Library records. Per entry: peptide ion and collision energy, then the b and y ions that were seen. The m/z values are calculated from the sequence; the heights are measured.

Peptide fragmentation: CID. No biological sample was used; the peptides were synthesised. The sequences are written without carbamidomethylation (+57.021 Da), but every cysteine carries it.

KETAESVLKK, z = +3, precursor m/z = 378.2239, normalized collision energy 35
147.113; 130 [y1]
194.650; 74 [y3^2]
244.184; 185 [y4^2]
258.145; 74 [b2]
275.208; 130 [y2]
280.140; 37 [b5^2]
287.700; 1000 [y5^2]
323.656; 37 [b6^2]
352.221; 37 [y6^2]
359.193; 111 [b3]
388.292; 907 [y3]
430.230; 241 [b4]
438.263; 278 [y8^2]
487.360; 259 [y4]
493.779; 481 [b9^2]
502.785; 722 [y9^2]
559.272; 259 [b5]
574.392; 333 [y5]
646.304; 167 [b6]
703.435; 37 [y6]
745.373; 37 [b7]
858.457; 37 [b8]

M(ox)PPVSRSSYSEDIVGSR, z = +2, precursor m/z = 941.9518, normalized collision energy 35
531.325; 1000 [y5]
646.352; 300 [y6]
676.793; 100 [b12^2]
819.908; 300 [y15^2]
868.434; 200 [y16^2]
1199.554; 200 [y11]
1237.552; 100 [b11]
1352.579; 700 [b12]

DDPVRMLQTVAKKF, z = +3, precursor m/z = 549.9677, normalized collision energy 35
166.086; 161 [y1]
211.642; 36 [y3^2]
231.061; 71 [b2]
247.160; 36 [y4^2]
294.181; 1000 [y2]
296.694; 179 [y5^2]
328.114; 54 [b3]
347.218; 54 [y6^2]
357.666; 161 [b6^2]
411.248; 54 [y7^2]
414.208; 71 [b7^2]
422.276; 143 [y3]
427.182; 71 [b4]
467.790; 554 [y8^2]
478.237; 232 [b8^2]
493.313; 339 [y4]
528.761; 250 [b9^2]
533.310; 214 [y9^2]
578.295; 36 [b10^2]
583.283; 71 [b5]
592.382; 125 [y5]
611.360; 89 [y10^2]
613.814; 54 [b11^2]
660.895; 107 [y11^2]
677.861; 214 [b12^2]
693.429; 321 [y6]
709.421; 625 [y12^2]
714.324; 125 [b6]
741.909; 625 [b13^2]
766.935; 54 [y13^2]
821.488; 71 [y7]
827.408; 89 [b7]
934.572; 179 [y8]
955.467; 36 [b8]

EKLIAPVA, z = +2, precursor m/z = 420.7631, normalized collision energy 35
189.123; 20 [y2]
242.660; 20 [b4^2]
258.145; 30 [b2]
286.176; 700 [y3]
326.705; 280 [b6^2]
356.242; 30 [y7^2]
357.213; 1000 [y4]
371.229; 30 [b3]
376.239; 910 [b7^2]
470.297; 20 [y5]
484.313; 460 [b4]
555.350; 390 [b5]
583.381; 50 [y6]
652.403; 60 [b6]
751.471; 360 [b7]

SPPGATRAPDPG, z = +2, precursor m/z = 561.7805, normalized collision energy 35
173.092; 190 [y2]
185.092; 120 [b2]
282.145; 40 [b3]
339.166; 20 [b4]
385.172; 70 [y4]
410.203; 90 [b5]
418.225; 10 [b9^2]
456.209; 70 [y5]
469.738; 1000 [y10^2]
475.738; 430 [b10^2]
511.251; 30 [b6]
518.265; 330 [y11^2]
524.265; 50 [b11^2]
612.310; 60 [y6]
667.352; 70 [b7]
713.358; 160 [y7]
738.389; 160 [b8]
784.395; 40 [y8]
841.416; 130 [y9]
938.469; 950 [y10]
950.469; 440 [b10]

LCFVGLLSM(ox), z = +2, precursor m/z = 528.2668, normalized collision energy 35
166.053; 40 [y1]
253.085; 150 [y2]
366.169; 860 [y3]
421.190; 40 [b3]
479.253; 30 [y4]
520.259; 90 [b4]
536.275; 50 [y5]
577.280; 20 [b5]
635.343; 30 [y6]
690.364; 1000 [b6]
803.448; 210 [b7]
890.480; 30 [b8]

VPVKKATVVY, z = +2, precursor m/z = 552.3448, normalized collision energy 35
182.081; 30 [y1]
197.128; 40 [b2]
281.150; 80 [y2]
296.197; 30 [b3]
340.703; 20 [y6^2]
362.739; 50 [b7^2]
404.750; 20 [y7^2]
412.274; 1000 [b8^2]
424.292; 30 [b4]
454.284; 40 [y8^2]
461.808; 680 [b9^2]
481.266; 20 [y4]
502.811; 480 [y9^2]
623.424; 30 [b6]
680.398; 50 [y6]
724.472; 70 [b7]
808.493; 80 [y7]
823.540; 260 [b8]
907.561; 80 [y8]
922.608; 50 [b9]
1004.614; 30 [y9]

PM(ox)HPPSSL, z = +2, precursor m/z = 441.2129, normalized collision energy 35
132.102; 20 [y1]
219.134; 80 [y2]
245.095; 80 [b2]
288.634; 10 [b5^2]
306.166; 10 [y3]
319.169; 30 [y6^2]
332.150; 150 [b6^2]
375.666; 190 [b7^2]
382.154; 580 [b3]
403.219; 80 [y4]
479.207; 40 [b4]
500.271; 1000 [y5]
576.260; 30 [b5]
637.330; 30 [y6]
663.292; 60 [b6]
750.324; 50 [b7]
784.366; 20 [y7]

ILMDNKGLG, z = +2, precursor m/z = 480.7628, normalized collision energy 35
227.175; 330 [b2]
358.216; 30 [b3]
367.679; 80 [y7^2]
424.221; 70 [y8^2]
443.247; 100 [b8^2]
473.243; 30 [b4]
488.283; 30 [y5]
587.286; 10 [b5]
603.310; 170 [y6]
715.381; 10 [b6]
734.350; 1000 [y7]
772.402; 40 [b7]
847.434; 60 [y8]

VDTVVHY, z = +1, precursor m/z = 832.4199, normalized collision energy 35
316.150; 30 [b3]
319.140; 670 [y2]
415.219; 80 [b4]
418.208; 210 [y3]
514.287; 80 [b5]
517.277; 40 [y4]
618.325; 520 [y5]
651.346; 1000 [b6]
733.352; 20 [y6]

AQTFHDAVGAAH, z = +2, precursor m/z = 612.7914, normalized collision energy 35
200.103; 77 [b2]
227.114; 128 [y2]
263.143; 13 [y6^2]
298.151; 51 [y3]
301.151; 154 [b3]
355.172; 423 [y4]
386.175; 51 [b7^2]
389.186; 244 [y8^2]
448.219; 64 [b4]
454.241; 205 [y5]
462.720; 154 [y9^2]
464.220; 90 [b9^2]
499.738; 154 [b10^2]
513.244; 641 [y10^2]
525.278; 397 [y6]
535.257; 77 [b11^2]
577.273; 372 [y11^2]
585.278; 744 [b5]
640.305; 372 [y7]
700.305; 205 [b6]
771.342; 141 [b7]
777.364; 564 [y8]
870.410; 359 [b8]
924.432; 359 [y9]
927.432; 90 [b9]
998.469; 282 [b10]
1025.480; 410 [y10]
1069.506; 1000 [b11]

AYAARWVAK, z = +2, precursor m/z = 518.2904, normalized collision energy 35
147.113; 40 [y1]
218.150; 290 [y2]
235.108; 250 [b2]
306.145; 110 [b3]
317.218; 80 [y3]
360.185; 40 [b6^2]
365.722; 60 [y6^2]
377.182; 30 [b4]
401.240; 450 [y7^2]
409.719; 180 [b7^2]
445.238; 180 [b8^2]
482.772; 390 [y8^2]
503.298; 180 [y4]
533.283; 100 [b5]
659.399; 130 [y5]
719.362; 140 [b6]
730.436; 250 [y6]
801.473; 700 [y7]
818.431; 860 [b7]
889.468; 1000 [b8]
964.536; 10 [y8]

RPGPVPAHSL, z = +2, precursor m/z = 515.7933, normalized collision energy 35
219.134; 30 [y2]
254.161; 40 [b2]
338.200; 30 [b7^2]
356.193; 30 [y3]
406.730; 220 [b8^2]
427.230; 40 [y4]
437.743; 10 [y9^2]
450.246; 330 [b9^2]
507.304; 1000 [b5]
524.283; 40 [y5]
675.394; 120 [b7]
777.425; 30 [y8]
812.453; 50 [b8]